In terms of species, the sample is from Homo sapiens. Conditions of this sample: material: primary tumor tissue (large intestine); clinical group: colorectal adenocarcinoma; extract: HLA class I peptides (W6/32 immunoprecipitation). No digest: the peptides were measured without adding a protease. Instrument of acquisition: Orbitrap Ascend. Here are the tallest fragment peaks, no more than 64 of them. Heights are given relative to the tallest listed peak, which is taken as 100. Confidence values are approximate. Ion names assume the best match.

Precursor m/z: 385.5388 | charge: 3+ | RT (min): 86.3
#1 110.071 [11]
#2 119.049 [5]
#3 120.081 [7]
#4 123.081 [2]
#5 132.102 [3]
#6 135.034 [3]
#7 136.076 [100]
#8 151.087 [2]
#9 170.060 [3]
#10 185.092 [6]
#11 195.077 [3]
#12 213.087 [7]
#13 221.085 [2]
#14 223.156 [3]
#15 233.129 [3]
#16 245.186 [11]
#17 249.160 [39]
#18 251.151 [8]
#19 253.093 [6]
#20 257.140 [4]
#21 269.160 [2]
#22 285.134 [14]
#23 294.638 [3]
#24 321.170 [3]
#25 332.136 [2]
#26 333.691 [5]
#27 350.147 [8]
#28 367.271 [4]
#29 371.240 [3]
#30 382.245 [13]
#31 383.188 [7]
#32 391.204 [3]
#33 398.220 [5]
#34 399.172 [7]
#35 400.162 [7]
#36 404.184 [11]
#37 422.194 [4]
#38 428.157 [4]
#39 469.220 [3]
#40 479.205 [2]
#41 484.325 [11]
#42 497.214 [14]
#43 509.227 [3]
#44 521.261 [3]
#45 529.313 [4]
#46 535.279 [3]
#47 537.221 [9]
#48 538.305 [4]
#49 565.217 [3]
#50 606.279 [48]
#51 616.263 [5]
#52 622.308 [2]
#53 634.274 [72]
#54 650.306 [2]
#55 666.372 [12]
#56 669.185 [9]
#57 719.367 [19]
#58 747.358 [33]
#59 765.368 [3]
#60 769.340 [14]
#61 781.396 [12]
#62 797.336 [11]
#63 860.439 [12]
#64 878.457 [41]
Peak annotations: 132.10 is y1 +L, 245.19 is y2 +L, 382.25 is y3 +H, 529.31 is y4 +F, 666.37 is y5 +H, 333.69 is y5++, 781.40 is y6 +D, 391.20 is y6++, 878.46 is y7 +P, 521.26 is y8++ +Y, 860.44 is y7-H2O, 249.16 is a2, 185.09 is PD-CO internal, 213.09 is PD internal, 223.16 is HL-CO internal, 251.15 is HL internal, 253.09 is DH internal, 257.14 is HF-CO internal, 285.13 is HF internal, 350.15 is PDH internal, 398.22 is FHL internal, 400.16 is DHF internal, 422.19 is HFH internal, 497.21 is PDHF internal, 535.28 is HFHL internal, 537.22 is DHFH internal, 634.27 is PDHFH internal, 747.36 is PDHFHL internal, 110.07 is immonium H, 120.08 is immonium F, 136.08 is immonium Y
Rank 1: LYPDHFHLL (confident, 99%)
Molecular formula: C57H79N13O13; Calculated mass: 1153.5920 Da; Error: +2.2 ppm; Matched intensity: 70%; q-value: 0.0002; Taxon: Homo sapiens; Stretches of unproven order: none